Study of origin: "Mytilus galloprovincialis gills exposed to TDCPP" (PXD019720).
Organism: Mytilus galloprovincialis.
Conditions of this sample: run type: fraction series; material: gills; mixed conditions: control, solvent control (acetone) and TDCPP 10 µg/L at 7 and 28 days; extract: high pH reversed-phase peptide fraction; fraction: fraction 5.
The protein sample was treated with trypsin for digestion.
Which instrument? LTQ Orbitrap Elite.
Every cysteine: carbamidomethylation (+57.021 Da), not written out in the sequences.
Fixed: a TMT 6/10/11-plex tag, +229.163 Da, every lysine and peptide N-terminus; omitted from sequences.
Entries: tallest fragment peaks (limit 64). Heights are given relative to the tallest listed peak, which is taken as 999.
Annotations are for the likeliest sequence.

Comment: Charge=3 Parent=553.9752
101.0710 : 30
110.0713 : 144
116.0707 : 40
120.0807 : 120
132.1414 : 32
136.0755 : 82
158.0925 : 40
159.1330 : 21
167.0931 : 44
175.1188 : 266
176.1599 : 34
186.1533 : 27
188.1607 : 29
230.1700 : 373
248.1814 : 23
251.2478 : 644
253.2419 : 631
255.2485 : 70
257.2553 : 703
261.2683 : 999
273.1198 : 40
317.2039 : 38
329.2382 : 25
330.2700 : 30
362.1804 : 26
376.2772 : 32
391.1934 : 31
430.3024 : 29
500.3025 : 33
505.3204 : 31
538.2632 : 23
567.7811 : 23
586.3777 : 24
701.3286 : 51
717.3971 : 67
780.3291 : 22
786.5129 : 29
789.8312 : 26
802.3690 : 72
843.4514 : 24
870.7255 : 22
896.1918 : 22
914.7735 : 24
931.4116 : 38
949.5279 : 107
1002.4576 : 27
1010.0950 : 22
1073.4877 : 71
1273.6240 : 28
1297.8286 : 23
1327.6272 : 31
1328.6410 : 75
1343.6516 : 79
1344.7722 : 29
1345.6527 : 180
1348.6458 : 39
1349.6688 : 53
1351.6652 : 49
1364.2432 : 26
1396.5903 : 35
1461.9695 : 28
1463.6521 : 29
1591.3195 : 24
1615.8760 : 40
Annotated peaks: whole tag = 230.1700; y1 = 175.1188; imm(F) = 120.0807; imm(Y) = 136.0755; y6 = 802.3690; y9 = 1073.4877; y5 = 701.3286; y1-NH3 = 158.0925; y2-NH3 = 273.1198; y7 = 931.4116; y3 = 391.1934; y8 = 1002.4576; y4 = 538.2632
Proposed peptides:
1) KAAETYFTDR, fairly confident
Modified residues: only the fixed ones; Matched intensity: 20%; Order not shown by the fragments: T8-D9